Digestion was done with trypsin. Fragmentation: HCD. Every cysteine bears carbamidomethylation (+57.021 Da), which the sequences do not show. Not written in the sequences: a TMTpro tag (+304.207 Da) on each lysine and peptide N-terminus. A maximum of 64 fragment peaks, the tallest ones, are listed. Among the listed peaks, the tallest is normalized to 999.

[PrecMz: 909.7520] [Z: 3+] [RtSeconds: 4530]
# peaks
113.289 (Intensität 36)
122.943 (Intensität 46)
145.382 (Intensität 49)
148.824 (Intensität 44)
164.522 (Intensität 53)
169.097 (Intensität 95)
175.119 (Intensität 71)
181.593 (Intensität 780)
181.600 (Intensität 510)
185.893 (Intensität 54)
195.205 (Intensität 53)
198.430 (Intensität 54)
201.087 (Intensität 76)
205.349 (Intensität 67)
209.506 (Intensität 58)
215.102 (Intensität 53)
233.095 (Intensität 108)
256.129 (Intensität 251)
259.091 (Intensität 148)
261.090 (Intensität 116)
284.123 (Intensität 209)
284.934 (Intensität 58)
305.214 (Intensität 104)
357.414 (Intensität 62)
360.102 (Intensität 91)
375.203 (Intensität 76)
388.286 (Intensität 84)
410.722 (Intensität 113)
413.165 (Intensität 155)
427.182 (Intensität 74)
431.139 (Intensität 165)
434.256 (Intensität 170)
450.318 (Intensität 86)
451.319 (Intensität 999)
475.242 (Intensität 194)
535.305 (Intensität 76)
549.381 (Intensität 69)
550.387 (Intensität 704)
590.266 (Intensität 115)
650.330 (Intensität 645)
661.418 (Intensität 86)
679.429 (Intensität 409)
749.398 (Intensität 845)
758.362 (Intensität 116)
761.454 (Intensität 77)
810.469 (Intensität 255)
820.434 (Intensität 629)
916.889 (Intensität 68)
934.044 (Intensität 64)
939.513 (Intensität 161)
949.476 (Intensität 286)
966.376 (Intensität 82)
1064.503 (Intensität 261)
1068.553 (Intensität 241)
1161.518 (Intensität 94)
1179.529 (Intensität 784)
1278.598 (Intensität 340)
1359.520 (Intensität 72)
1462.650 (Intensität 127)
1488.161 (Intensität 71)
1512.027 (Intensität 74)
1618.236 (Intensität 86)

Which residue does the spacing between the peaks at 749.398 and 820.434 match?
The gap is 71.036, which matches alanine (A), residue mass 71.037.

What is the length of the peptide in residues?
Peptide length = 18 residues.

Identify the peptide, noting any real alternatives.
ETDVAEDDVDS[Phospho]VEEMEVK
ID confidence: almost certain

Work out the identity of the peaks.
201.087 (AE internal) | 215.102 (DV internal) | 233.095 (EM-CO internal) | 259.091 (EE internal) | 261.090 (EM internal) | 305.214 (whole tag) | 360.102 (EDD internal) | 431.139 (AEDD internal) | 434.256 (b1) | 451.319 (y1) | 535.305 (b2) | 550.387 (y2) | 650.330 (b3) | 661.418 (y3-H2O) | 679.429 (y3) | 749.398 (b4) | 810.469 (y4) | 820.434 (b5) | 939.513 (y5) | 949.476 (b6) | 1064.503 (b7) | 1068.553 (y6) | 1161.518 (b8-H2O) | 1179.529 (b8) | 1278.598 (b9) | 1462.650 (b11-H3PO4)

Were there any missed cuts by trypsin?
No site was missed.

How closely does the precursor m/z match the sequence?
Expected m/z 909.7532; deviation -1.3 ppm.

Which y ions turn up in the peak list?
y1, y2, y3, y4, y5 and y6.